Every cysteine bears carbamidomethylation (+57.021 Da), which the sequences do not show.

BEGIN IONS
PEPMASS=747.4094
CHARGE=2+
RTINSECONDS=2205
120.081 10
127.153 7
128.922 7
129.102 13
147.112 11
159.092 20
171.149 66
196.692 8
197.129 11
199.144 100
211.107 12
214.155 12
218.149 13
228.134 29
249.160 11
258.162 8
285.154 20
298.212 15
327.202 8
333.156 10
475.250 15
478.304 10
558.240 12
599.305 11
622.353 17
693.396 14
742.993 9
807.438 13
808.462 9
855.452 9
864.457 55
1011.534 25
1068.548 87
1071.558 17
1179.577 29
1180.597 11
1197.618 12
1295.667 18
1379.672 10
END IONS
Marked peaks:
y1+: 147.112
y2+: 218.149
y4+: 478.304
y6+: 622.353
y7+: 693.396
y8+: 807.438
y9+: 864.457
y10+: 1011.534
y11+: 1068.548
y13+: 1295.667
b2+: 199.144
b3+: 298.212
y1-H2O+: 129.102
y12-NH3+: 1179.577
b9-NH3+: 855.452
a2+: 171.149
VQ internal: 228.134
VQG internal: 285.154
VVQ internal: 327.202
QGF internal: 333.156
imm. F: 120.081
Proposed peptide: VVVQGFGNAGSFLAK
Est. probability: 0.99
Mods: none; Molecular formula: C69H108N18O19; Monoisotopic mass: 1492.8038 Da; Intensity explained: 74%; Bonds covered: 11 of 14; Neutral mass: 1492.804 Da; Order not shown by the fragments: G10-S11, F12-L13

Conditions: Digestion: trypsin. Acquisition details: instrument Q Exactive HF, fragmentation HCD.